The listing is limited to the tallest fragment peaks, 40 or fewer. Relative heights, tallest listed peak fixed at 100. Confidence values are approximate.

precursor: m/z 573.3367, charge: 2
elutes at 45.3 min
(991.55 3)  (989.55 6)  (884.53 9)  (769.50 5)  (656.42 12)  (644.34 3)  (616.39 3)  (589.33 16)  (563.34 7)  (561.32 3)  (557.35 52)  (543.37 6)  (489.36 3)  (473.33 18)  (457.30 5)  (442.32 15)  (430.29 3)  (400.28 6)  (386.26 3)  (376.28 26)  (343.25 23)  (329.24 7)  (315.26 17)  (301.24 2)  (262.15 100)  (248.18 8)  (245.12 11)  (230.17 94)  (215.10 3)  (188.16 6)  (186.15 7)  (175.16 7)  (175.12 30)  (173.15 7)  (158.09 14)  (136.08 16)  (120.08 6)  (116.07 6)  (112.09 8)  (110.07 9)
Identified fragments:
- 262.15: y2
- 230.17: intact tag
- 557.35: b3
- 175.12: y1
- 343.25: b1
- 315.26: a1
- 589.33: y5
- 442.32: b2
- 158.09: y1-NH3
- 656.42: b4
- 245.12: y2-NH3
- 884.53: b6
- 112.09: Imm-R-NH3
- 769.50: b5
- 215.10: int(VD)
First choice: [TMT6plex]-LVDVLDSR - confident
Modified residues: a TMT 6/10/11-plex tag on the N-terminus
Monoisotopic mass: 1144.6655 Da
Share of listed intensity explained: 70%
Bond coverage: 7 of 7
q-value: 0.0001
Species: Danio rerio
Order not shown by the fragments: none

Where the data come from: The specimen is from Danio rerio. The sample: material: testis; time: 21 days exposure. The digesting enzyme was trypsin. Acquisition was done on Q Exactive.